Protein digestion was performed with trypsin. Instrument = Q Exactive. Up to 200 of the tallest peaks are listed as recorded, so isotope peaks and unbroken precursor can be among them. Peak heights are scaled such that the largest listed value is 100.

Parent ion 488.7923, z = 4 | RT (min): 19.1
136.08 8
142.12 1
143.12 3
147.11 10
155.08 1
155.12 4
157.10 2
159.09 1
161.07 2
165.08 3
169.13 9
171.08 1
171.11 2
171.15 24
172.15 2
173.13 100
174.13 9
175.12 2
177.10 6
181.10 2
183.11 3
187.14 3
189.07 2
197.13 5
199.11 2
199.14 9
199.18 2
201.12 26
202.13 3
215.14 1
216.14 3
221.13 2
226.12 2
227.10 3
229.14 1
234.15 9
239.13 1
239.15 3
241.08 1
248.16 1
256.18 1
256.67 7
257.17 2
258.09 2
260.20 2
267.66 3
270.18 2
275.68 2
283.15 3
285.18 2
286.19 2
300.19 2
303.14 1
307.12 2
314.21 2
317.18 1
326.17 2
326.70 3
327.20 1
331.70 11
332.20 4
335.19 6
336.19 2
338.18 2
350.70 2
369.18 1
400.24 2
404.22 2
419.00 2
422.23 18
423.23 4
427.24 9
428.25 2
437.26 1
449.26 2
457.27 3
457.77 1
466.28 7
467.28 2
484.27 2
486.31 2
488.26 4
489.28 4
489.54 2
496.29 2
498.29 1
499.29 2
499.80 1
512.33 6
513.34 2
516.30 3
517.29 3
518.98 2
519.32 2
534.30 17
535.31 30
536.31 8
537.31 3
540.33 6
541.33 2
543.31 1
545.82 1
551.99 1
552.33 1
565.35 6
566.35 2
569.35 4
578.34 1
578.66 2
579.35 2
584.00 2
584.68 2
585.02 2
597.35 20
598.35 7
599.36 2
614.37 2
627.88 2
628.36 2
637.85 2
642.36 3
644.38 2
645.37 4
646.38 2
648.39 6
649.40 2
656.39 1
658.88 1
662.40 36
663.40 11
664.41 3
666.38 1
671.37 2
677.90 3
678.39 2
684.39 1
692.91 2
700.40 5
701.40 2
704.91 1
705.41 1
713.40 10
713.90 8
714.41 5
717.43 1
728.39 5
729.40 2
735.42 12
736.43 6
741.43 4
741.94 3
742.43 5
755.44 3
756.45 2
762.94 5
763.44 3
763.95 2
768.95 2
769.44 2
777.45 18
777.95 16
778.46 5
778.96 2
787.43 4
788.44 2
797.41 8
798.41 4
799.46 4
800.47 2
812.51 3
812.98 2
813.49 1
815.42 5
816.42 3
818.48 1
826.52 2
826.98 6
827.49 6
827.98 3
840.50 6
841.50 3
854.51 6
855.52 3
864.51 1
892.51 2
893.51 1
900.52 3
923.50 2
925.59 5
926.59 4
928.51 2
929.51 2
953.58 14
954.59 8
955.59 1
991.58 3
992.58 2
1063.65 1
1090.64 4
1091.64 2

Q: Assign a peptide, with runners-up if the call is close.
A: TVVVAVERSVIHPVYRK
Estimated confidence: 0.99

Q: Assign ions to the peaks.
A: 136.08 is immonium Y; 143.12 is internal-VA-28; 147.11 is y1; 169.13 is internal-PV-28; 171.11 is internal-VA; 171.15 is internal-VV-28; 172.15 is internal-VV-28 isotope; 173.13 is a2; 174.13 is a2 isotope; 183.11 is b2-18; 197.13 is internal-PV; 199.14 is internal-VV; 201.12 is b2; 202.13 is b2 isotope; 270.18 is internal-VVA; 286.19 is y2-17; 300.19 is b3; 331.70 is y5^2; 332.20 is y5^2 isotope; 400.24 is y6^2; 449.26 is y3-17; 466.28 is y3; 467.28 is y3 isotope; 496.29 is b14^3; 565.35 is y4; 566.35 is y4 isotope; 584.68 is y15^3; 585.02 is y15^3 isotope; 627.88 is y10^2; 645.37 is y5-17; 662.40 is y5; 663.40 is y5 isotope; 664.41 is y5 2nd isotope; 735.42 is b14-17^2; 777.45 is y13^2; 777.95 is y13^2 isotope; 778.46 is y13^2 2nd isotope; 778.96 is y13^2 3rd isotope; 799.46 is y6; 800.47 is y6 isotope; 818.48 is y14-17^2; 826.52 is a8; 826.98 is y14^2; 827.49 is y14^2 isotope; 827.98 is y14^2 2nd isotope; 854.51 is b8

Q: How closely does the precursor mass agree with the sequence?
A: The calculated m/z is 488.7915, so the error is +1.7 ppm.